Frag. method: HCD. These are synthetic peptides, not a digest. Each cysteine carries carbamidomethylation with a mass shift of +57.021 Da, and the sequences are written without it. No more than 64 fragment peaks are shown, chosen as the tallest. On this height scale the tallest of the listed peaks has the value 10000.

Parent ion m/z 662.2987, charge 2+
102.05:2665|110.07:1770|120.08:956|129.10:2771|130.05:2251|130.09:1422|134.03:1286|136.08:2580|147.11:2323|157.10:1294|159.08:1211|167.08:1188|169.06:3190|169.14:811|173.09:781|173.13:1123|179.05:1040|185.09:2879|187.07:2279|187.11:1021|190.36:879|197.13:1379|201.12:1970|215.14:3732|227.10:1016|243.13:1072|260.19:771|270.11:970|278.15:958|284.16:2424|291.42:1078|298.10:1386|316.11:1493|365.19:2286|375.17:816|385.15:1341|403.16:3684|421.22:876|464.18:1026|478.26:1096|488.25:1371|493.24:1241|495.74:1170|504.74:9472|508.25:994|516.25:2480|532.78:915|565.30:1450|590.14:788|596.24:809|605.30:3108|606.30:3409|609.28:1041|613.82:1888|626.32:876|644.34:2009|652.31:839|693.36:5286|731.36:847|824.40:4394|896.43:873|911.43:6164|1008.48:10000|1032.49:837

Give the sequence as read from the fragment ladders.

The precursor at m/z 662.2987 with charge 2+ has a neutral mass of 1322.583 Da.

y ladder from the C-terminus, baseline water + proton = 19.018:
y1 147.11: +128.09 = K
y2 278.15: +131.04 = M
y3 365.19: +87.04 = S
y4 493.24: +128.05 = Q
y6 693.36: +200.12 = tentatively L/I + S, or T + V, order unknown
y7 824.40: +131.04 = M
y8 911.43: +87.03 = S
y9 1008.48: +97.05 = P
Subtract the last y ion from the whole peptide (MH+): 315.11 = tentatively E + W, order unknown

b ladder, read from the N-terminal end, beginning with a proton (1.007):
b ion 187.07: +186.06 = tentatively W, or A + D, or E + G, order unknown
b ion 316.11: +129.04 = E

What the steps support is [186.06 Da]EPSM[200.12 Da]QSMK; they leave the rest open.

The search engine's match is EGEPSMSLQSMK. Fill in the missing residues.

186.06: EG, 186.064 by calculation
200.12: SL, 200.116 by calculation
Total: 1322.585 Da calculated, 1322.583 Da from the precursor.

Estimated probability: 99%
Ion assignments: y(9) at 1008.48 | y(9)(2+) at 504.74 | y(8) at 911.43 | y(6) at 693.36 | y(7) at 824.40 | b(2)-H2O at 169.06 | int PS at 185.09 | y(1)-H2O at 129.10 | a(1) at 102.05 | int PSMSL at 516.25 | y(1) at 147.11 | y(3) at 365.19 | b(2) at 187.07 | int SL at 201.12 | b(3) at 316.11 | y(1)-NH3 at 130.09 | b(3)-H2O at 298.10 | int PS-CO at 157.10 | y(4) at 493.24 | a(2) at 159.08 | int PS-H2O at 167.08 | y(9)-H2O(2+) at 495.74 | int SL-CO at 173.13 | int EP at 227.10 | y(2) at 278.15